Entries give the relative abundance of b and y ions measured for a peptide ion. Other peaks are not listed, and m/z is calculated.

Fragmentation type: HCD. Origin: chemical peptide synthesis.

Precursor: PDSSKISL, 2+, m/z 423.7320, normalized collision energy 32
<pre>
132.10 79 <y1>
213.09 68 <b2>
219.13 100 <y2>
300.12 30 <b3>
314.67 9 <b6^2+>
332.22 5 <y3>
358.18 11 <b7^2+>
387.15 22 <b4>
460.31 17 <y4>
515.25 50 <b5>
547.34 12 <y5>
628.33 18 <b6>
634.38 29 <y6>
715.36 11 <b7>
749.40 44 <y7>
</pre>

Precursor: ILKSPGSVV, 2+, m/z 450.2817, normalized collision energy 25
<pre>
118.09 35 <y1>
217.15 12 <y2>
227.18 43 <b2>
342.21 9 <b7^2+>
355.27 2 <b3>
391.74 19 <b8^2+>
393.74 1 <y8^2+>
442.30 2 <b4>
458.26 13 <y5>
545.29 9 <y6>
596.38 3 <b6>
673.39 100 <y7>
683.41 40 <b7>
782.48 31 <b8>
786.47 31 <y8>
</pre>

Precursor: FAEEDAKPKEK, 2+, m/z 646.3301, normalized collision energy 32
<pre>
147.11 25 <y1>
219.11 100 <b2>
276.16 11 <y2>
348.16 26 <b3>
404.25 6 <y3>
472.76 9 <y8^2+>
501.30 92 <y4>
537.28 45 <y9^2+>
572.80 63 <y10^2+>
592.22 13 <b5>
629.40 14 <y5>
663.26 9 <b6>
700.44 37 <y6>
791.36 7 <b7>
815.46 35 <y7>
944.50 44 <y8>
1073.55 57 <y9>
1144.58 15 <y10>
1145.55 21 <b10>
</pre>

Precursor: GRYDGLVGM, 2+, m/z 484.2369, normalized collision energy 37
<pre>
150.06 80 <y1>
207.08 63 <y2>
214.13 5 <b2>
306.15 3 <y3>
377.19 2 <b3>
492.22 37 <b4>
549.24 47 <b5>
662.33 100 <b6>
761.39 24 <b7>
818.42 14 <b8>
</pre>